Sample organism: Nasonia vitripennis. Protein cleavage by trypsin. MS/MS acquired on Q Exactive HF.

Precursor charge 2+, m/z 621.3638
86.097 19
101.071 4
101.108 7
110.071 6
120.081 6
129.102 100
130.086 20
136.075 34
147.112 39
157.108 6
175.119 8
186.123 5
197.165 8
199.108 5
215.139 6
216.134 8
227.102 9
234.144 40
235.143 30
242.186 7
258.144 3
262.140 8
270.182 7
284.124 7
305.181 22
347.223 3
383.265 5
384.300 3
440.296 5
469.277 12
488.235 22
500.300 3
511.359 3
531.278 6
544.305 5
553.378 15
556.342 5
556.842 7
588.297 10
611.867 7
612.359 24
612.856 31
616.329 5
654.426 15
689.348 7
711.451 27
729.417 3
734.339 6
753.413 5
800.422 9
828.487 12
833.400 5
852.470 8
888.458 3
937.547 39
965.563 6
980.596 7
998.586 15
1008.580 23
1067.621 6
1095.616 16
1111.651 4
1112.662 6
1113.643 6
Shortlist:
* RIVALTGPEASK, 99%
Formula: C54H96N16O17 | Mass error: -0.7 ppm | Cleavages seen: 7 of 11 | Source protein: Alanine--tRNA ligase (A0A7M7QGL2) | Species: Nasonia vitripennis | Precursor neutral mass: 1240.713 Da
Peak identities:
imm L/I: 86.097
imm K: 101.108
y1-H2O: 129.102
y1-NH3: 130.086
y1: 147.112
internal PE-CO: 199.108
internal LT: 215.139
y2-H2O: 216.134
internal PE: 227.102
y2: 234.144
internal GPE: 284.124
y3: 305.181
b7-H2O^2: 347.223
b4: 440.296
b9^2: 469.277
y5: 531.278
b5: 553.378
y6: 588.297
precursor-H2O^2: 612.359
precursor-NH3^2: 612.856
b6: 654.426
y7: 689.348
b7: 711.451
b9: 937.547
b10: 1008.580
y11-H2O: 1067.621
b11: 1095.616
Apparently also in the isolation window: KLGIVLKPEDK, charge 2, m/z 620.39; its peaks: b2 242.186, y2 262.140, y4 488.235, b5 511.359, y5 616.329, y6 729.417, y9 998.586